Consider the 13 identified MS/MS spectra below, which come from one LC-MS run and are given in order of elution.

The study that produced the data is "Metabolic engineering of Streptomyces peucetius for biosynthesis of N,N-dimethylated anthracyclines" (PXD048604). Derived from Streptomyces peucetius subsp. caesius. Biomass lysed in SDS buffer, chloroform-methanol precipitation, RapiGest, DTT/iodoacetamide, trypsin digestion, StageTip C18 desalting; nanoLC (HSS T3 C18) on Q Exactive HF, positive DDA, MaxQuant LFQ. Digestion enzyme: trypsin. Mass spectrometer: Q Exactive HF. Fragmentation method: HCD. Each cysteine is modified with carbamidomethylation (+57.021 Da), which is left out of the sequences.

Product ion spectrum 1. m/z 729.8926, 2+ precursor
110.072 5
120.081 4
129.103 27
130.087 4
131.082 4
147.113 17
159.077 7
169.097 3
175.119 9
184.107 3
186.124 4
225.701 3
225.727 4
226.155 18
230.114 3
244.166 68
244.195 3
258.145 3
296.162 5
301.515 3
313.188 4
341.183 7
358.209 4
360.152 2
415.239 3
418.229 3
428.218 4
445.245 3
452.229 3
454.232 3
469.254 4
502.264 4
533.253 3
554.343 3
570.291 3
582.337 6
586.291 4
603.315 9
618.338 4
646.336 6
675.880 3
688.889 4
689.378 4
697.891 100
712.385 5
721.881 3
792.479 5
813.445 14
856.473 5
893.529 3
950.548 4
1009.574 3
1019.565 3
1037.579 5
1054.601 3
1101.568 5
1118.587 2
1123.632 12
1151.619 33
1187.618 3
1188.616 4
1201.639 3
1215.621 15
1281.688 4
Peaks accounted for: 129.103 -> y1-18, 130.087 -> y1-17, 131.082 -> a2, 147.113 -> y1, 159.077 -> b2, 226.155 -> y2-18, 230.114 -> b3, 244.166 -> y2, 341.183 -> y3-17, 358.209 -> y3, 360.152 -> int(TGSN), 428.218 -> y4-17, 445.245 -> y4, 469.254 -> b5-64, 502.264 -> y5, 533.253 -> b5, 570.291 -> int(PITGSN), 582.337 -> b6-64, 586.291 -> y6-17, 603.315 -> y6, 618.338 -> a6, 646.336 -> b6, 697.891 -> precursor-64^2, 792.479 -> b8-64, 813.445 -> y8, 856.473 -> b8, 950.548 -> b10-64, 1037.579 -> b11-64, 1101.568 -> b11, 1151.619 -> b12-64, 1187.618 -> a12, 1188.616 -> a12 M+1, 1215.621 -> b12
Matches:
1. SAAM(+15.99)RIPITGSNPK, probability 99%
Backbone bonds with an ion: 10 of 13; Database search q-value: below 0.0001; Protein match: Glutamine synthetase (glnA, A0ABY6I4A8)

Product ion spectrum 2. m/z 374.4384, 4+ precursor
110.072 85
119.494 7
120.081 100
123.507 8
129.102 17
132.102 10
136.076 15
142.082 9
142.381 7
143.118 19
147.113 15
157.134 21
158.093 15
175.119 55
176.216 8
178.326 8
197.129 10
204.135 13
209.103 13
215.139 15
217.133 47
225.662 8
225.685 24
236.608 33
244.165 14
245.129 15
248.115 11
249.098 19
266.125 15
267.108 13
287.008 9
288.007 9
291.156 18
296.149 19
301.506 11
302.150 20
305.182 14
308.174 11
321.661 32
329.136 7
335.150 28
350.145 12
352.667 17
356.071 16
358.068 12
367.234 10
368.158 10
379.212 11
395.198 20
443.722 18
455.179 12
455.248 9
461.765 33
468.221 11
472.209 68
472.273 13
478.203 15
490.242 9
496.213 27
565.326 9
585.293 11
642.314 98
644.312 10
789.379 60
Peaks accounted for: 110.072 -> Imm-H, 120.081 -> Imm-F, 158.093 -> y1-17, 175.119 -> y1, 209.103 -> int(HA), 217.133 -> int(PF-28), 236.608 -> y3^2, 245.129 -> int(PF), 249.098 -> int(EH-18), 266.125 -> int(HAG), 267.108 -> int(EH), 296.149 -> y7^3, 302.150 -> int(PFG), 308.174 -> int(GIH), 321.661 -> y5^2, 335.150 -> y2, 350.145 -> b3-18, 368.158 -> b3, 379.212 -> int(HAGL), 395.198 -> y6^2, 443.722 -> y7^2, 455.179 -> y3-17, 468.221 -> a5, 472.209 -> y3, 478.203 -> b5-18, 496.213 -> b5, 585.293 -> y4, 642.314 -> y5, 789.379 -> y6
Matches:
1. TEHAGLPFGIHCR, probability 99%
Backbone bonds with an ion: 9 of 12; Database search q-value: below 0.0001; Protein match: Aminopeptidase N (pepN, A0ABY6I3Z2)

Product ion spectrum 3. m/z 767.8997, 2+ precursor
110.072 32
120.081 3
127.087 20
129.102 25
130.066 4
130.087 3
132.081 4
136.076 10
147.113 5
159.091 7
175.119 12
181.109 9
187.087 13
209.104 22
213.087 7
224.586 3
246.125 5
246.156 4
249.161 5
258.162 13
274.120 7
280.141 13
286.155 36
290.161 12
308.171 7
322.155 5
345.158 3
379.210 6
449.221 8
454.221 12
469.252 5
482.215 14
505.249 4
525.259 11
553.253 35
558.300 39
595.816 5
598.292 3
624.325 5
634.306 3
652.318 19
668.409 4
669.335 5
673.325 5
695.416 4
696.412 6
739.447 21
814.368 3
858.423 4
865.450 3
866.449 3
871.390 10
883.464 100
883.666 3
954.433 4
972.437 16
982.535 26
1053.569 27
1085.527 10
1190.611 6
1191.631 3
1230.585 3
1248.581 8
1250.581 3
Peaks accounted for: 110.072 -> Imm-H, 159.091 -> Imm-W, 175.119 -> y1, 181.109 -> int(AH-28), 209.104 -> int(AH), 246.125 -> a2, 274.120 -> b2, 280.141 -> int(AHA), 308.171 -> int(HAV), 345.158 -> b3, 379.210 -> int(AHAV), 454.221 -> a4, 482.215 -> b4, 525.259 -> a5, 553.253 -> b5, 558.300 -> y6, 595.816 -> y12^2, 624.325 -> a6, 634.306 -> b6-18, 652.318 -> b6, 673.325 -> y7, 865.450 -> y9-18, 866.449 -> y9-17, 883.464 -> y9, 982.535 -> y10, 1053.569 -> y11, 1190.611 -> y12
Matches:
1. SWAHAVPLDGGPATR, probability 90%
Backbone bonds with an ion: 8 of 14; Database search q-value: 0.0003

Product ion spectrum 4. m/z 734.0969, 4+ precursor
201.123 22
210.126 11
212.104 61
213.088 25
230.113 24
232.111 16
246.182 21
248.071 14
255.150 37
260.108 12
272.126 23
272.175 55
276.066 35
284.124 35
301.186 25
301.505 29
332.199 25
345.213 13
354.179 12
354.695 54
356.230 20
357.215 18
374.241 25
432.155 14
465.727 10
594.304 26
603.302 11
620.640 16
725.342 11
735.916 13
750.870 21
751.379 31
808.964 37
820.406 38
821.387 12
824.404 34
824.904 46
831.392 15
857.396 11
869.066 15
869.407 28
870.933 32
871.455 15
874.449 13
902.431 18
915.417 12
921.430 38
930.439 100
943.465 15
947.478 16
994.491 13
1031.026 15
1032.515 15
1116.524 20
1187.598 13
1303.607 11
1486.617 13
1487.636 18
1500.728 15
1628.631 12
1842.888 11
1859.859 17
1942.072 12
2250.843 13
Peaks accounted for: 212.104 -> b3-18, 230.113 -> b3, 246.182 -> y2, 272.126 -> int(GVD), 356.230 -> y3-18, 357.215 -> y3-17, 374.241 -> y3, 432.155 -> int(GVDC), 594.304 -> y10^2, 603.302 -> y5, 620.640 -> y16^3, 725.342 -> y19^3, 750.870 -> y13^2, 751.379 -> y13^2 M+1, 824.404 -> y14^2, 824.904 -> y14^2 M+1, 857.396 -> y7-17, 869.066 -> y23^3, 869.407 -> y23^3 M+1, 874.449 -> y7, 921.430 -> b18-18^2, 930.439 -> b18^2, 994.491 -> y17^2, 1187.598 -> y10, 1500.728 -> y13, 1859.859 -> b18
Matches:
1. ATGVDCVGDAKPDFPTDLEARDNDQVK, probability 99%
Backbone bonds with an ion: 13 of 26; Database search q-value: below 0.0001; Protein match: ABC transporter substrate-binding protein (OGH68_23870, A0ABY6IDD0)

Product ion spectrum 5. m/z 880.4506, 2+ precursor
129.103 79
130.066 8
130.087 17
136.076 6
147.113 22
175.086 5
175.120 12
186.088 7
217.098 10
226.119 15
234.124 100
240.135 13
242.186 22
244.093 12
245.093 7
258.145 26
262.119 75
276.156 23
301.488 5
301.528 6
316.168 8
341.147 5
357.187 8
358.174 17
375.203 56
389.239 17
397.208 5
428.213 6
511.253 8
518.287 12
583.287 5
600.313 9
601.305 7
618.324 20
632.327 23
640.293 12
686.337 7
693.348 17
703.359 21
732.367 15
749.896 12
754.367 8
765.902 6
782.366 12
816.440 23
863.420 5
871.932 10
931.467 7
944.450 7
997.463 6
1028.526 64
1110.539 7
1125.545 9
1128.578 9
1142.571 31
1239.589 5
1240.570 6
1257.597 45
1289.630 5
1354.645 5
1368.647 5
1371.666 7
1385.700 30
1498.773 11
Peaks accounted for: 129.103 -> y1-18, 130.087 -> y1-17, 147.113 -> y1, 186.088 -> int(AN), 234.124 -> a2, 242.186 -> int(LK), 244.093 -> int(NE), 245.093 -> b2-17, 258.145 -> y2-18, 262.119 -> b2, 276.156 -> y2, 357.187 -> b3-18, 358.174 -> b3-17, 375.203 -> b3, 389.239 -> y3, 397.208 -> int(PDLA), 428.213 -> int(LANE), 511.253 -> int(PDLAN), 518.287 -> y4, 600.313 -> b5-18, 601.305 -> b5-17, 618.324 -> b5, 632.327 -> y5, 640.293 -> int(PDLANE), 686.337 -> b12^2, 693.348 -> y12^2, 703.359 -> y6, 732.367 -> b6, 749.896 -> y13^2, 816.440 -> y7, 871.932 -> precursor-17^2, 931.467 -> y8, 944.450 -> b8, 1028.526 -> y9, 1125.545 -> y10-17, 1128.578 -> b10, 1142.571 -> y10, 1239.589 -> y11-18, 1240.570 -> y11-17, 1257.597 -> y11, 1354.645 -> b12-17, 1368.647 -> y12-17, 1371.666 -> b12, 1385.700 -> y12, 1498.773 -> y13
Matches:
1. NFLKDNPDLANEIEK, probability 99%
Backbone bonds with an ion: 13 of 14; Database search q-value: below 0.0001; Protein match: Protein RecA (recA, A0ABY6IDK2)

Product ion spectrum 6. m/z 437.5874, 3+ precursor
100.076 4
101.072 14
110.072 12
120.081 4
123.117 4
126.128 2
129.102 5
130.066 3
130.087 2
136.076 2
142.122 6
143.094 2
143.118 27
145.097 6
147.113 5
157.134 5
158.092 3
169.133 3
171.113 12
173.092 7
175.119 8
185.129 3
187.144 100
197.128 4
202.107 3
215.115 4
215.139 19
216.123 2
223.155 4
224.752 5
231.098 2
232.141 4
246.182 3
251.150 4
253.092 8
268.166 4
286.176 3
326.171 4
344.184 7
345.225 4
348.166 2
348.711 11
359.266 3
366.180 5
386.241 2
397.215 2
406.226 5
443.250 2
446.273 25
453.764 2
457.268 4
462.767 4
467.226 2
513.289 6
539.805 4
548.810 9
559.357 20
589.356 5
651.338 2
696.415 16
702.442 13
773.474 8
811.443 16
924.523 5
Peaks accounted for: 110.072 -> Imm-H, 143.118 -> int(LG-28), 145.097 -> int(AT-28), 157.134 -> int(LA-28), 158.092 -> y1-17, 171.113 -> int(LG), 173.092 -> int(AT), 175.119 -> y1, 185.129 -> int(LA), 187.144 -> a2, 197.128 -> b2-18, 215.115 -> y2-17, 215.139 -> b2, 223.155 -> int(HI-28), 232.141 -> y2, 251.150 -> int(HI), 253.092 -> int(DH), 268.166 -> b3-18, 286.176 -> b3, 345.225 -> y3, 348.711 -> y6^2, 366.180 -> int(IDH), 406.226 -> y7^2, 446.273 -> y4, 453.764 -> y8-18^2, 462.767 -> y8^2, 467.226 -> int(TIDH), 513.289 -> y9^2, 539.805 -> y10-18^2, 548.810 -> y10^2, 559.357 -> y5, 696.415 -> y6, 811.443 -> y7, 924.523 -> y8
Matches:
1. TLATIDHITLGR, probability 99%
Backbone bonds with an ion: 10 of 11; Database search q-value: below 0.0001

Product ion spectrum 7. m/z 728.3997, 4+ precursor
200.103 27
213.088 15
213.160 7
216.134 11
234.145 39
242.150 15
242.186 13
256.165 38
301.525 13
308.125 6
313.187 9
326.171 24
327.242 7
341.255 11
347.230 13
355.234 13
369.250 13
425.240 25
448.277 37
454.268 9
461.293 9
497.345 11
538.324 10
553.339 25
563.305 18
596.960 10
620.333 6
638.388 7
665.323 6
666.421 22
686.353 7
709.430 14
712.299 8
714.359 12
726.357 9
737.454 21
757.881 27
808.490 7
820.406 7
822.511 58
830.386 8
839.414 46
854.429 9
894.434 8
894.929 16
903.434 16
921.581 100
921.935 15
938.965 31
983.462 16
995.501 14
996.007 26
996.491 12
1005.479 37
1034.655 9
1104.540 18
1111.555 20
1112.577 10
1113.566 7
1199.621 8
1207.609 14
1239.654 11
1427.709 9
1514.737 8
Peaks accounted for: 200.103 -> int(AQ), 213.088 -> int(PD), 213.160 -> int(LV), 216.134 -> y2-18, 234.145 -> y2, 242.186 -> int(LK), 256.165 -> b3, 308.125 -> int(YSG), 313.187 -> int(IAQ), 326.171 -> int(PDL), 341.255 -> a4, 347.230 -> y3, 369.250 -> b4, 425.240 -> int(PDLV), 448.277 -> y4, 454.268 -> int(LKPD), 461.293 -> b9^2, 497.345 -> b5, 538.324 -> int(PDLVI), 563.305 -> y5, 620.333 -> y10^2, 709.430 -> b7, 714.359 -> y12^2, 726.357 -> y6, 757.881 -> y13^2, 822.511 -> b8, 839.414 -> y14^2, 854.429 -> y7, 894.434 -> y15-18^2, 894.929 -> y15-17^2, 903.434 -> y15^2, 921.581 -> b9, 938.965 -> y16^2, 983.462 -> y8, 995.501 -> y17^2, 996.007 -> y17^2 M+1, 1034.655 -> b10, 1111.555 -> y9, 1207.609 -> y21^2, 1239.654 -> y10, 1427.709 -> y12, 1514.737 -> y13
Matches:
1. IAALKPDLVIAQYSGMKKEQYDTLSK, probability 99%
Backbone bonds with an ion: 20 of 25; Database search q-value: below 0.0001; Protein match: Iron-siderophore ABC transporter substrate-binding protein (OGH68_30810, A0ABY6IEI3)

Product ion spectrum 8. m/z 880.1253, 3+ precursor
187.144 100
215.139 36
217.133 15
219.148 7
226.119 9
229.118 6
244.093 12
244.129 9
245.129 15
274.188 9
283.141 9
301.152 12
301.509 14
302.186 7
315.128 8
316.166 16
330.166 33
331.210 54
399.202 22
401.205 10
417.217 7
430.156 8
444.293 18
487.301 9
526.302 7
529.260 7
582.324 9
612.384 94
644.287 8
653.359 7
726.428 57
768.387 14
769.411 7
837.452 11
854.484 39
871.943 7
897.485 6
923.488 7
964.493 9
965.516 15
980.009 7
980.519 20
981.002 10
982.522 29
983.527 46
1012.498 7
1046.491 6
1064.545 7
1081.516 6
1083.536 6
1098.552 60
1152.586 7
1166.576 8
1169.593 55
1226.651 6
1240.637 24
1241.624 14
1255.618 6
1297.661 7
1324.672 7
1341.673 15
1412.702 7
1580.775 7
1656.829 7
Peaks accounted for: 187.144 -> a2, 215.139 -> b2, 217.133 -> int(PF-28), 229.118 -> int(LD), 244.093 -> int(DAG), 244.129 -> int(DK), 245.129 -> int(PF), 274.188 -> y2, 283.141 -> int(NPA), 315.128 -> int(DAGA), 316.166 -> int(PFA), 330.166 -> b3, 331.210 -> y3, 401.205 -> b4, 417.217 -> int(PFAT), 444.293 -> y4, 526.302 -> int(PLPFA), 529.260 -> b6, 612.384 -> y6, 644.287 -> b7, 726.428 -> y7, 837.452 -> y8-17, 854.484 -> y8, 965.516 -> y9-18, 982.522 -> b10, 983.527 -> y9, 1081.516 -> y10-17, 1098.552 -> y10, 1169.593 -> y11, 1226.651 -> b12, 1240.637 -> y12, 1297.661 -> b13, 1341.673 -> y13, 1412.702 -> y14, 1656.829 -> y16
Matches:
1. TLDAGADKPLPFATAADEQNPALGVR, probability 99%
Backbone bonds with an ion: 18 of 25; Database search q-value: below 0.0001

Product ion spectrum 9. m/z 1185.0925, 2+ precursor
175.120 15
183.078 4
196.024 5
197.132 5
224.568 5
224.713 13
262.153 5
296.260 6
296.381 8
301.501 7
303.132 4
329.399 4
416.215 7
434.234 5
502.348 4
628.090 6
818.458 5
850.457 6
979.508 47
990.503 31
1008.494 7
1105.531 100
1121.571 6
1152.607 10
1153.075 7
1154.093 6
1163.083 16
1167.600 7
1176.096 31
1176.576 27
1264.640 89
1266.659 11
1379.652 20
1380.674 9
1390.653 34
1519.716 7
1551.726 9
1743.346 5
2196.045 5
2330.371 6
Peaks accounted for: 175.120 -> y1, 262.153 -> y2, 303.132 -> b4, 416.215 -> b5, 434.234 -> y4, 818.458 -> b8, 850.457 -> y8, 979.508 -> y9, 990.503 -> b10, 1105.531 -> b11, 1176.096 -> precursor-18^2, 1176.576 -> precursor-17^2, 1264.640 -> y12, 1379.652 -> y13, 1390.653 -> b14, 1519.716 -> b15, 1551.726 -> y15
Matches:
1. GSSALVFRGDDGLDELTTTATSR, probability 90%
Backbone bonds with an ion: 10 of 22; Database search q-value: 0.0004; Protein match: Anthranilate phosphoribosyltransferase (trpD, A0ABY6I760)

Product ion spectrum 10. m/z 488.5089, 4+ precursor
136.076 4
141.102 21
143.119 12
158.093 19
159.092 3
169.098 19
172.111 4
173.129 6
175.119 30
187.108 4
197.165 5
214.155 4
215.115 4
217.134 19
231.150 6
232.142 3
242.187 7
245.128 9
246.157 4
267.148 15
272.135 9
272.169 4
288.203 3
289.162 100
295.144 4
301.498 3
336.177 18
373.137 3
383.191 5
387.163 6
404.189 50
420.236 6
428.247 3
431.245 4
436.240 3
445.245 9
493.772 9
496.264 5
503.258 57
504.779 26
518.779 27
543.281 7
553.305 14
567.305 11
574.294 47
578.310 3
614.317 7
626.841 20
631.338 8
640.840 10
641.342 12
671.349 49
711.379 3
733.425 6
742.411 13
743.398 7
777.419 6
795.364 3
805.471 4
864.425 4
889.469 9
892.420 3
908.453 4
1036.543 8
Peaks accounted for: 141.102 -> b3-18^2, 158.093 -> y1-17, 169.098 -> int(PA), 175.119 -> y1, 215.115 -> y2-17, 217.134 -> int(FP-28), 232.142 -> y2, 242.187 -> b2, 245.128 -> int(FP), 267.148 -> int(FF-28), 272.135 -> y3-17, 289.162 -> y3, 295.144 -> int(FF), 336.177 -> y7^2, 373.137 -> int(GEDA), 383.191 -> int(PAVD), 387.163 -> y4-17, 404.189 -> y4, 428.247 -> b4, 436.240 -> b8-18^2, 445.245 -> b8^2, 503.258 -> y5, 518.779 -> b9^2, 543.281 -> b5, 567.305 -> b10^2, 574.294 -> y6, 614.317 -> b6, 640.840 -> b11^2, 641.342 -> b11^2 M+1, 671.349 -> y7, 742.411 -> b7, 1036.543 -> b9
Matches:
1. KLGEDAKFFPFPAVDGGR, probability 99%
Backbone bonds with an ion: 15 of 17; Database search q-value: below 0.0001

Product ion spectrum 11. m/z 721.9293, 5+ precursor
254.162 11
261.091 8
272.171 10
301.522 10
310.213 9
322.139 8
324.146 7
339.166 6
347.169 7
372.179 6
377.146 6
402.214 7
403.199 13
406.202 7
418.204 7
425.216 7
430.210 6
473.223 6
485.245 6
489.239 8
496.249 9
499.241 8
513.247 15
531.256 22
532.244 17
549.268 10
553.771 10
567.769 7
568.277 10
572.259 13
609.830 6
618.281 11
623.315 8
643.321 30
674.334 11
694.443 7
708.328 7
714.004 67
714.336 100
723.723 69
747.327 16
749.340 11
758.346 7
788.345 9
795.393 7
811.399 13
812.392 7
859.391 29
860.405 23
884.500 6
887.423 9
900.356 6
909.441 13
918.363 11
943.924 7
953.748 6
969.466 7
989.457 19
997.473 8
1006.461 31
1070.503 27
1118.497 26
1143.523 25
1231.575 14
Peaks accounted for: 322.139 -> int(GYT), 425.216 -> y3, 430.210 -> b4-18, 496.249 -> y4, 531.256 -> b5-18, 532.244 -> b5-17, 549.268 -> b5, 572.259 -> y9^2, 643.321 -> y5, 674.334 -> int(PRPGHE), 714.004 -> b19^3, 714.336 -> b19^3 M+1, 758.346 -> y6, 859.391 -> y7, 860.405 -> b15^2, 887.423 -> b9-18, 943.924 -> y15^2, 953.748 -> y23^3, 1006.461 -> y8, 1070.503 -> y17^2, 1143.523 -> y9
Matches:
1. QVGYTPTGTMEWDPRPGHEHWHFTDFASYR, probability 90%
Backbone bonds with an ion: 12 of 29; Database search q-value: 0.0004; Protein match: Lysyl oxidase family protein (OGH68_17655, A0ABY6IB94)

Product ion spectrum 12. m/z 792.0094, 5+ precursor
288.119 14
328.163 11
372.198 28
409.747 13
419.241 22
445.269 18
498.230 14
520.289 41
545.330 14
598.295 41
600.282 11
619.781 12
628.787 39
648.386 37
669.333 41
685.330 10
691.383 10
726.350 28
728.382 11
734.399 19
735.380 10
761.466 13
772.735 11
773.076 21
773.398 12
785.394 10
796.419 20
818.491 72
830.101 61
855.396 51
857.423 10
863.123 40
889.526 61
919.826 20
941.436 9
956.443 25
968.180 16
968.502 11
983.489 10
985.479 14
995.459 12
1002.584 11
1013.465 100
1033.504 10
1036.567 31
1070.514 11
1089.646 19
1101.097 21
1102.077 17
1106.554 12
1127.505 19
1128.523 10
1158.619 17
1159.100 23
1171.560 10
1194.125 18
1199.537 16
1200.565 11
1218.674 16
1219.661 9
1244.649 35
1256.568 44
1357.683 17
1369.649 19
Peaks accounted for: 288.119 -> int(GET), 372.198 -> b3, 409.747 -> y7^2, 419.241 -> y3, 445.269 -> y8^2, 498.230 -> b10-18^2, 520.289 -> y4, 545.330 -> y10^2, 598.295 -> b5, 600.282 -> b11^2, 619.781 -> b12-18^2, 628.787 -> b12^2, 648.386 -> y5, 669.333 -> b6, 685.330 -> b13^2, 691.383 -> y19^3, 726.350 -> b7, 734.399 -> y20^3, 761.466 -> y6, 772.735 -> y21^3, 773.076 -> y21^3 M+1, 785.394 -> b15^2, 796.419 -> y22^3, 818.491 -> y7, 830.101 -> y23^3, 855.396 -> b8, 863.123 -> y24^3, 889.526 -> y8, 919.826 -> y26^3, 956.443 -> b9, 985.479 -> b28^3, 995.459 -> b10-18, 1013.465 -> b10, 1036.567 -> y19^2, 1089.646 -> y10, 1101.097 -> y20^2, 1158.619 -> y21^2, 1194.125 -> y22^2, 1199.537 -> b11, 1218.674 -> y11, 1244.649 -> y23^2, 1256.568 -> b12, 1369.649 -> b13
Matches:
1. RTNPEAGETGWGLVTADEPMRPGTTLESLAGLKTPFR, probability 99%
Backbone bonds with an ion: 24 of 36; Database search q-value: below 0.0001

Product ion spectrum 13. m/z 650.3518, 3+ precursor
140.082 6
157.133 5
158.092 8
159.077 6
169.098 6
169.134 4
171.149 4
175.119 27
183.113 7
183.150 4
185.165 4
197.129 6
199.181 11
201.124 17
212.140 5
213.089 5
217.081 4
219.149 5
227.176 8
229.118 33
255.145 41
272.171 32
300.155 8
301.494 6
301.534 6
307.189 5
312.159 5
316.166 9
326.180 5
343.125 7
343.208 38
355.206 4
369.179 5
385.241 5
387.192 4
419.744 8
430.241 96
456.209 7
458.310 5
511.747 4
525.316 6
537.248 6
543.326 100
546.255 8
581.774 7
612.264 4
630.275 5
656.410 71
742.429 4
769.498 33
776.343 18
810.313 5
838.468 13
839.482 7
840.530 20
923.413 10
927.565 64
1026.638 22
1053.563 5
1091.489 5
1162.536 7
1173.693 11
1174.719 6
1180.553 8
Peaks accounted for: 158.092 -> y1-17, 159.077 -> int(AS), 169.098 -> int(AP), 175.119 -> y1, 199.181 -> int(LL-28), 201.124 -> a2, 227.176 -> int(LL), 229.118 -> b2, 255.145 -> y2-17, 272.171 -> y2, 300.155 -> b3, 326.180 -> y3-17, 343.208 -> y3, 369.179 -> b4-18, 387.192 -> b4, 430.241 -> y4, 456.209 -> b5-18, 525.316 -> y5-18, 543.326 -> y5, 630.275 -> b7-18, 656.410 -> y6, 769.498 -> y7, 776.343 -> b8, 840.530 -> y8, 923.413 -> b9, 927.565 -> y9, 1026.638 -> y10, 1091.489 -> b11-18, 1162.536 -> b12-18, 1173.693 -> y11, 1180.553 -> b12
Matches:
1. IDASSSSQFVSALLLSAPR, probability 99%
Backbone bonds with an ion: 14 of 18; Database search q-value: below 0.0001; Protein match: 3-phosphoshikimate 1-carboxyvinyltransferase (aroA, A0ABY6IEF2)